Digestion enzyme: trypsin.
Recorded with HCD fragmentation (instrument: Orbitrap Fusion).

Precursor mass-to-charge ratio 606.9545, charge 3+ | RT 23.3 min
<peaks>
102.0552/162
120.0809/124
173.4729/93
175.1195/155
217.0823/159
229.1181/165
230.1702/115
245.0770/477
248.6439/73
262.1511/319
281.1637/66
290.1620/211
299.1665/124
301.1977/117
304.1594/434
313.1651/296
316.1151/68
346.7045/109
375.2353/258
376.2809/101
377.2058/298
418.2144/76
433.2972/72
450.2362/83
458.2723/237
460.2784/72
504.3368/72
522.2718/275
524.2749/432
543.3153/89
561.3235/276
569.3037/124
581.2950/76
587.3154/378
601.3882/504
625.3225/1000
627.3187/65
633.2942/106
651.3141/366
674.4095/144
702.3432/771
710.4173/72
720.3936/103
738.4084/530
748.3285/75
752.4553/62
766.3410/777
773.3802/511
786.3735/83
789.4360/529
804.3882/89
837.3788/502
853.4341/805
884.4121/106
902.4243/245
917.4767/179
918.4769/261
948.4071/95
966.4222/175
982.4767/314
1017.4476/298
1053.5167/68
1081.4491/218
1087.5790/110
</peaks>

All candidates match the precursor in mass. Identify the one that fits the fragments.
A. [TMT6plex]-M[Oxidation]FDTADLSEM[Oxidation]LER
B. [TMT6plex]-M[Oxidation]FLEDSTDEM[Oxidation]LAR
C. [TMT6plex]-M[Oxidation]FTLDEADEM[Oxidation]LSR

C ([TMT6plex]-M[Oxidation]FTLDEADEM[Oxidation]LSR).

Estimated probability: 0.99
Peaks accounted for:
102.0552: E immonium
120.0809: F immonium
175.1195: y1+
217.0823: int. DE-CO
229.1181: int. LD
230.1702: tag ion
245.0770: int. DE
262.1511: y2+
316.1151: int. DEA
375.2353: y3+
377.2058: b1+
458.2723: y4-CH4SO+
460.2784: b2-CH4SO+
522.2718: y4+
524.2749: b2+
561.3235: b3-CH4SO+
587.3154: y5-CH4SO+
625.3225: b3+
651.3141: y5+
674.4095: b4-CH4SO+
702.3432: y6-CH4SO+
710.4173: a4+
720.3936: b4-H2O+
738.4084: b4+
748.3285: y6-H2O+
766.3410: y6+
773.3802: y7-CH4SO+
789.4360: b5-CH4SO+
837.3788: y7+
853.4341: b5+
902.4243: y8-CH4SO+
918.4769: b6-CH4SO+
948.4071: y8-H2O+
966.4222: y8+
982.4767: b6+
1017.4476: y9-CH4SO+
1053.5167: b7+
1081.4491: y9+